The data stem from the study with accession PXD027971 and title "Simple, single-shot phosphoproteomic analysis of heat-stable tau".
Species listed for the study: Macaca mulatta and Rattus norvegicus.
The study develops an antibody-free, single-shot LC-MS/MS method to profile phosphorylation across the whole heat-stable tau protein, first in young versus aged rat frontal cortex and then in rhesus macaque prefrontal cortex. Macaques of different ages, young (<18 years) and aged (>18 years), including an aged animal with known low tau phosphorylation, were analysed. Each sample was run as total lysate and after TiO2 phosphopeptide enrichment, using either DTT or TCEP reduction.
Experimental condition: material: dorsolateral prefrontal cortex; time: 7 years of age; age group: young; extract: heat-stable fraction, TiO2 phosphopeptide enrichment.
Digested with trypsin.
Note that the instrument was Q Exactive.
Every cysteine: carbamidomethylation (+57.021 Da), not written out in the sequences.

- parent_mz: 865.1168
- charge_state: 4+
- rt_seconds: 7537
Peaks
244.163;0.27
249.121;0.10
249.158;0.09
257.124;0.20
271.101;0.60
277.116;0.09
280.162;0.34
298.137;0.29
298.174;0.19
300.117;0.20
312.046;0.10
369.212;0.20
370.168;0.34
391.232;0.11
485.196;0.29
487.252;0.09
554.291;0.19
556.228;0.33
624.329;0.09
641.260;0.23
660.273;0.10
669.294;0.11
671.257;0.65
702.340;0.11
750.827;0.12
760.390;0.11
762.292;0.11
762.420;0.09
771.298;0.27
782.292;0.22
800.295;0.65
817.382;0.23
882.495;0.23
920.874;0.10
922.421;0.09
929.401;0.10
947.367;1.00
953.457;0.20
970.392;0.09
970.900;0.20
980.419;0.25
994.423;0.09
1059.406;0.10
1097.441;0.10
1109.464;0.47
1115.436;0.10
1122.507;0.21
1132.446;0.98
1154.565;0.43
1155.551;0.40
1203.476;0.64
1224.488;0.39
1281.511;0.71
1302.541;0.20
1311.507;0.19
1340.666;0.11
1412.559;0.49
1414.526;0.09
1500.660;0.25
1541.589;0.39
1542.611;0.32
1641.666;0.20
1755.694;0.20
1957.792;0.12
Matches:
1) TEDSIRDYEDGMEVDTTPTVAGQFEDADVDH - 0.99
Molecular formula: C143H213N37O61S; Theoretical neutral mass: 3456.4423 Da; Explained intensity: 71%
Peak assignments:
y8 947.367
y10 1132.446
b11 1281.511
y6 671.257
y7 800.295
y11 1203.476
y2 271.101
b12 1412.559
b9 1109.464
b13 1541.589
b10 1224.488
y3 370.168
internal PTV-H2O 280.162
y5 556.228
y4 485.196
b13++ 771.298
y14 1500.660
b8 980.419
b11++ 641.260
y7-H2O 782.292
internal PTVA 369.212
b15 1755.694
internal AGQ 257.124
y12 1302.541
b17-H2O++ M+1 970.900
internal PTV 298.174
internal PTVAGQ 554.291
y14++ 750.827
b17 1957.792
b6 702.340
b13-H2O++ 762.292
y10-NH3 1115.436
internal FE-CO 249.121
b17-H2O++ 970.392
internal FE 277.116